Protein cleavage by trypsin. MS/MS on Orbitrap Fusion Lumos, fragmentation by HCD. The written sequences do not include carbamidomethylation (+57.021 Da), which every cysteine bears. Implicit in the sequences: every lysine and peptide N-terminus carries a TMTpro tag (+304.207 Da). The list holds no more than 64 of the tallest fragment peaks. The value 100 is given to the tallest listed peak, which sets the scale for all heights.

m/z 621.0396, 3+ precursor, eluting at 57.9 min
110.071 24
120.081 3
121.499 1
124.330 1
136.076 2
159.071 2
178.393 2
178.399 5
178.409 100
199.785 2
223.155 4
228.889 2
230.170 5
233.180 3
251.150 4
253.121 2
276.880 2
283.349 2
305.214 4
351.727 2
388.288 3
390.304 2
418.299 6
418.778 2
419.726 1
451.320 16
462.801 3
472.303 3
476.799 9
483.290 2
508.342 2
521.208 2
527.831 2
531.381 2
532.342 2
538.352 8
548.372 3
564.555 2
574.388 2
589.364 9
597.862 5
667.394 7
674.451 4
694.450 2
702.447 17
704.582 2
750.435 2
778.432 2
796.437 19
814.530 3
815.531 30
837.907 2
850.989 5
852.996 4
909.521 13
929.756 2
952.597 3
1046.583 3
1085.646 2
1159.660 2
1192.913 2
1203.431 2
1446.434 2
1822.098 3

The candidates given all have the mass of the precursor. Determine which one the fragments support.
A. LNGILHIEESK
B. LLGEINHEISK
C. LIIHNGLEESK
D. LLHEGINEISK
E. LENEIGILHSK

It's A: LNGILHIEESK. Compare the matched b and y ions: 15 for A, 4 for B, 10 for C, 4 for D and 3 for E.

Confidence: 99%
Annotation: 110.071 -> imm H; 223.155 -> internal-LH-28; 251.150 -> internal-LH; 305.214 -> tag ion; 390.304 -> a1; 418.299 -> b1; 451.320 -> y1; 476.799 -> b6(2+); 532.342 -> b2; 538.352 -> y2; 589.364 -> b3; 597.862 -> b8(2+); 667.394 -> y3; 674.451 -> a4; 702.447 -> b4; 778.432 -> y4-18; 796.437 -> y4; 815.531 -> b5; 909.521 -> y5; 952.597 -> b6; 1046.583 -> y6; 1159.660 -> y7